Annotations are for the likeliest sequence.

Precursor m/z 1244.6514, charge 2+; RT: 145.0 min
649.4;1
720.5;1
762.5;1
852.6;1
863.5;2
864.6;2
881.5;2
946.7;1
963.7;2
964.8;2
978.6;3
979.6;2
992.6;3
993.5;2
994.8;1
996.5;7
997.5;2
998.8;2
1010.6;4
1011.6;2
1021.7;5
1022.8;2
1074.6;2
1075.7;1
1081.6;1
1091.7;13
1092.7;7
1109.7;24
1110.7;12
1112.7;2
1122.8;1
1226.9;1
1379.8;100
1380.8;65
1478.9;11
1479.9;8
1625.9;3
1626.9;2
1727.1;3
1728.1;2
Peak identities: 1021.7 (y9); 1379.8 (y12 +PC[Carbamidomethyl]T); 1478.9 (y13 +V); 1625.9 (y14 +F); 1727.1 (y15 +T); 863.5 (b7); 1010.6 (b8 +F); 1109.7 (b9 +V); 992.6 (b8-H2O); 1091.7 (b9-H2O); 1011.6 (b8 isotope); 1022.8 (y9 isotope); 1110.7 (b9 isotope); 1380.8 (y12 isotope); 1479.9 (y13 isotope); 1626.9 (y14 isotope); 1728.1 (y15 isotope)
Proposed peptides: {"LYIDEQTFVPC[Carbamidomethyl]TPLGIMEILK[Label:13C(6)15N(2)]": 0.90}
Monoisotopic mass: 2487.2885 Da; Intensity explained: 85%; Backbone bonds with an ion: 5 of 20; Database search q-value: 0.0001; Protein match: Bifunctional protein FolD (folD, A6QFS2); Species: Staphylococcus aureus; Order not fixed by the main ion series: L1-Q6, P10-T12, P13-K21

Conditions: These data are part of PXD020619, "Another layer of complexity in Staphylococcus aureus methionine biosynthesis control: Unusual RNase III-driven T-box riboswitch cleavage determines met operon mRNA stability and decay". Sample origin: Staphylococcus aureus subsp. aureus str. Newman. The proteins had been digested by trypsin. For these spectra the fragmentation method was CID. Low-resolution MS/MS; allow 0.5 m/z on fragment masses.